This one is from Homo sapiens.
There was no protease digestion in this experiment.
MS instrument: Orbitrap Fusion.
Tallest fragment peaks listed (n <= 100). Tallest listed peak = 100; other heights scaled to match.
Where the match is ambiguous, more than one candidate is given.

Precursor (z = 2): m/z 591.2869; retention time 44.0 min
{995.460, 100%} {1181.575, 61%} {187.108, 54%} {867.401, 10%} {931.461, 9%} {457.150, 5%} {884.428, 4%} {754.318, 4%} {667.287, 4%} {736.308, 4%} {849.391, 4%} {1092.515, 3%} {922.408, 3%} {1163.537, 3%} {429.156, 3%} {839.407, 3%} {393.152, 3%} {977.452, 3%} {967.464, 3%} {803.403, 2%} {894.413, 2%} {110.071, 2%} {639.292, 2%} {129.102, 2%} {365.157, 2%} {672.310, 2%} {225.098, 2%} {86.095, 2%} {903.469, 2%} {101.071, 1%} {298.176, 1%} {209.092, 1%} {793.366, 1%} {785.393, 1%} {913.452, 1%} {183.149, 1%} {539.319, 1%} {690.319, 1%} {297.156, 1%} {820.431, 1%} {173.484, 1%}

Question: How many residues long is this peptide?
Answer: Number of residues: 11.

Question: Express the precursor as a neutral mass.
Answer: Using (m/z − 1.00728) × 2, the mass is 1180.559 Da.

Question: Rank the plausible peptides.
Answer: {"GM(+15.99)DHPISLQPA": "99%"}

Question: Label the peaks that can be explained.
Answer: imm. L/I (86.10) | imm. Q (101.07) | imm. H (110.07) | y_2 (187.11) | y_3-18 (297.16) | internal PIS (298.18) | b_4-64 (393.15) | a_4 (429.16) | b_4 (457.15) | internal PISLQ (539.32) | a_6 (639.29) | b_6 (667.29) | b_7-64 (690.32) | b_7-18 (736.31) | b_7 (754.32) | b_8-64 (803.40) | a_8 (839.41) | b_8-18 (849.39) | b_8 (867.40) | b_9-64 (931.46) | a_9 (967.46) | b_9-18 (977.45) | b_9 (995.46) | b_10 (1092.52)

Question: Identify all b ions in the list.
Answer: b4, b6, b7, b8, b9 and b10.

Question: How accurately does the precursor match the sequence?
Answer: A theoretical m/z of 591.2846 puts the error at +3.9 ppm.